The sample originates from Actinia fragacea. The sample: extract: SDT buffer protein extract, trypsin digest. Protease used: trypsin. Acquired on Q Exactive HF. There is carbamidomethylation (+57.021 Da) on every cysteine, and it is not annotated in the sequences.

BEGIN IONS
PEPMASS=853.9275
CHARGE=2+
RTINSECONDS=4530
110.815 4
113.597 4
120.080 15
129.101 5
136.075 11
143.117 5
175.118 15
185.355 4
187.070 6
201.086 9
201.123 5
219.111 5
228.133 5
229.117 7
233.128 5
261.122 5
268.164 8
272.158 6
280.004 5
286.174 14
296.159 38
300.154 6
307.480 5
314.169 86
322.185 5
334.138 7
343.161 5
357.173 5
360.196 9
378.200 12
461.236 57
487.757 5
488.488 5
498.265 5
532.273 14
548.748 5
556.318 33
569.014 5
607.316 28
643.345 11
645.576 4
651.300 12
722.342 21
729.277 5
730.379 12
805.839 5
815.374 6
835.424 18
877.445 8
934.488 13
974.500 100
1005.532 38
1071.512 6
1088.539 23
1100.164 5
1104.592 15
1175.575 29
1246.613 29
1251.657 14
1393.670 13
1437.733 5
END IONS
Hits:
  (ac)-ASLFASNPFSSPVGQR, probability 99%
Modified residues: acetylation on the N-terminus; Theoretical neutral mass: 1705.8424 Da; Mass error: -1.1 ppm; Intensity explained: 61%; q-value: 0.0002; Source protein: TOM1-like protein 2 isoform X1 (LOC116306054, A0A6P8IXP1); Location: 2-17; Precursor neutral mass: 1705.840 Da; Order not fixed by the main ion series: A1-S2, P12-V13, G14-Q15
Annotated peaks: {"175.118": "y1", "360.196": "y3", "556.318": "y5", "643.345": "y6", "730.379": "y7", "877.445": "y8", "974.500": "y9", "487.757": "y9²⁺", "1088.539": "y10", "1175.575": "y11", "1246.613": "y12", "1393.670": "y13", "201.086": "b2", "314.169": "b3", "461.236": "b4", "532.273": "b5", "1071.512": "y10-NH3", "296.159": "b3-H2O", "286.174": "a3", "201.123": "int(SL)", "219.111": "int(FA)", "120.080": "imm F"}